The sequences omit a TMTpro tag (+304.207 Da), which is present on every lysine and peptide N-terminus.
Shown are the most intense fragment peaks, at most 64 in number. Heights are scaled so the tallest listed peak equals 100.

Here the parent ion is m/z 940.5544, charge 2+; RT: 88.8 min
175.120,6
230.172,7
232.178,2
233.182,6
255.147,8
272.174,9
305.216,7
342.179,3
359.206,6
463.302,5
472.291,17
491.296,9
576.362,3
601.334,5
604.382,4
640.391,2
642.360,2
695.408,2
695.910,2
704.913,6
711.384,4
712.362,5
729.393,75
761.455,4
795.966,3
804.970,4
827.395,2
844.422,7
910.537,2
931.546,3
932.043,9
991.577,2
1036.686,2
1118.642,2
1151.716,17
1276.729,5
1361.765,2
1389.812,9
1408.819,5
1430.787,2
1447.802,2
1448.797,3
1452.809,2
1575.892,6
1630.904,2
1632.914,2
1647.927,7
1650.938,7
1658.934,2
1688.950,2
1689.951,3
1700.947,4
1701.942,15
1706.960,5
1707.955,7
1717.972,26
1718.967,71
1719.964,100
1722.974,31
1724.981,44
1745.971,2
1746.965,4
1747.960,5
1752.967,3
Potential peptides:
- WLKDQELSPR (very strong, 99%)
Modified residues: only the fixed ones
Formula: C73[13C]14H140N18[15N]4O23
Monoisotopic mass: 1879.0813 Da
Error: +6.9 ppm
Backbone bonds with an ion: 9 of 9
Organism: Mus musculus
Stretches of unproven order: none
Interpreted peaks:
y1: 175.12
y2-NH3: 255.15
y2: 272.17
cleaved tag: 305.22
y3-NH3: 342.18
y3: 359.21
a1: 463.30
y4: 472.29
b1: 491.30
y5: 601.33
b2: 604.38
b5²⁺: 640.39
y9²⁺: 695.41
b6-H2O²⁺: 695.91
b6²⁺: 704.91
y6-H2O: 711.38
y6-NH3: 712.36
y6: 729.39
b7²⁺: 761.46
b8-H2O²⁺: 795.97
b8²⁺: 804.97
y7-NH3: 827.40
y7: 844.42
precursor-H2O²⁺: 931.55
precursor-NH3²⁺: 932.04
b3: 1036.69
b4: 1151.72
y8: 1276.73
y9: 1389.81
b6: 1408.82
b9-NH3: 1688.95
b9-NH3 M+1: 1689.95

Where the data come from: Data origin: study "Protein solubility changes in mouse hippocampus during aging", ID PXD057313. Organism(s): Mus musculus. Conditions of this sample: run type: fraction series; material: hippocampus; fraction: 15. Enzyme: trypsin. The mass spectrometer used was Orbitrap Exploris 480, with HCD as the fragmentation method.